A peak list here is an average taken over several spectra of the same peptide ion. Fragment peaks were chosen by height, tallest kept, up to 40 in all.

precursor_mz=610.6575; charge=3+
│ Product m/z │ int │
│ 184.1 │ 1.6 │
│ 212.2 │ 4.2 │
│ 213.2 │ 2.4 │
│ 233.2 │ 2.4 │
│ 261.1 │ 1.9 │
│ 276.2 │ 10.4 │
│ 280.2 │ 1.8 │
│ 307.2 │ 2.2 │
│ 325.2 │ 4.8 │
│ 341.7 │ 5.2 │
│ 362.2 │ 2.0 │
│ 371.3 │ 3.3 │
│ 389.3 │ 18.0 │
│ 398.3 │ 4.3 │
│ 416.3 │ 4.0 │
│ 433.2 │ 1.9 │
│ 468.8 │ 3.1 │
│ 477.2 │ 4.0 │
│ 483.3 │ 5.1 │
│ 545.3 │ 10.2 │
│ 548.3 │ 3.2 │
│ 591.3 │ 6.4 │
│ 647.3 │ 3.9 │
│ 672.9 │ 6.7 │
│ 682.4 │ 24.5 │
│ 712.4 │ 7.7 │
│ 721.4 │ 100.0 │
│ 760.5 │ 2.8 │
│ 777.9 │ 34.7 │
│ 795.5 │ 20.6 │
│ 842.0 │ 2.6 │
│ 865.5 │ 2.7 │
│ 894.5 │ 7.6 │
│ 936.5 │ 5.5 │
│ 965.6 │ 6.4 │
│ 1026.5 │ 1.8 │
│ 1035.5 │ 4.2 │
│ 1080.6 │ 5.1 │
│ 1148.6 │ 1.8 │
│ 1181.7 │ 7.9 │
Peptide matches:
1. M(ox)KLPYTDAVLHEIQR - confident
Formula: C81H132N22O24S
Calculated monoisotopic mass: 1828.9506 Da
Intensity explained: 88%
Protein match: Cytochrome P450 2C23 (Cyp2c23, P24470)
Position in protein: 347-361
Residues whose order the peaks leave open: I13-R15
Peak annotations: 416.3 y3, 545.3 y4, 682.4 y5, 341.7 y5++, 795.5 y6, 894.5 y7, 965.6 y8, 483.3 y8++, 1080.6 y9, 1181.7 y10, 591.3 y10++, 672.9 y11++, 721.4 y12++, 777.9 y13++, 842.0 y14++, 276.2 b2, 389.3 b3, 325.2 b5++, 865.5 b7, 936.5 b8, 468.8 b8++, 1035.5 b9, 1148.6 b10, 712.4 y12-H2O++, 371.3 b3-H2O

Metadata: The sample is from Rattus norvegicus. Fragmentation was carried out by CID. The fragment scans are low resolution (about ±0.5 m/z).